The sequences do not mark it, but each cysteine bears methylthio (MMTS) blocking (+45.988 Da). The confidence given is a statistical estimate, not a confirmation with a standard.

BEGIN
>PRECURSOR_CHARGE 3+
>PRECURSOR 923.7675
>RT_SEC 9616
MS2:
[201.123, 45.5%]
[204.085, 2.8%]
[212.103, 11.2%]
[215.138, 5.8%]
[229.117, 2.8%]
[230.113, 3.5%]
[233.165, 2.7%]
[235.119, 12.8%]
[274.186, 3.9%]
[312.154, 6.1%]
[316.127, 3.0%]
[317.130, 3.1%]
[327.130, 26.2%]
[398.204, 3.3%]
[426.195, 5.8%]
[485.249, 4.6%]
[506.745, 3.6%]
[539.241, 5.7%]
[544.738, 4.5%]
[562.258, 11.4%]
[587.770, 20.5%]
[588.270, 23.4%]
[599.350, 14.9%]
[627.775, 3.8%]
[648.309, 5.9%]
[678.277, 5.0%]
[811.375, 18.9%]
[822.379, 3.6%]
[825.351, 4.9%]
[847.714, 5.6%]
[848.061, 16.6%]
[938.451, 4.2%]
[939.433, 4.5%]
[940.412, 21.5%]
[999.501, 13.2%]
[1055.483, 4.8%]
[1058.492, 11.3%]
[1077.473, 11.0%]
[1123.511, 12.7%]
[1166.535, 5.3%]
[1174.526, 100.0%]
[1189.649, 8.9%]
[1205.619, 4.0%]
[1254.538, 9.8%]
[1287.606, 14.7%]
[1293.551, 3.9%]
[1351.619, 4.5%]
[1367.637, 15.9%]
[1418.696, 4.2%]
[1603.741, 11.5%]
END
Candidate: DIPNDVHDFIGQMLPHEYYFYR (confidence 99%)
Chemical formula: C129H177N31O36S
Monoisotopic mass: 2768.2693 Da
Mass error: +4.1 ppm
Backbone bonds with an ion: 11 of 21
Organism: Saccharomyces cerevisiae
Neutral mass: 2768.281 Da
Ions assigned: 485.249 (y3); 648.309 (y4); 811.375 (y5); 940.412 (y6); 1077.473 (y7); 539.241 (y7++); 1174.526 (y8); 587.770 (y8++); 1287.606 (y9); 1603.741 (y12); 1058.492 (y16++); 229.117 (b2); 1166.535 (b10); 1351.619 (b12); 201.123 (a2); 212.103 (int(PN)); 235.119 (int(PH)); 327.130 (int(YY)); 426.195 (int(PNDV)); 678.277 (int(PNDVHD)); 588.270 (y8++ isotope)

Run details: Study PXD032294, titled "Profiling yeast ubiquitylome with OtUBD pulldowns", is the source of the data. The sample originates from Saccharomyces cerevisiae. Recorded for this sample: material: whole cell lysate, affinity pulldown eluate; medium: YPD; time: mid-exponential phase. Digestion enzyme: trypsin. MS instrument: Q Exactive.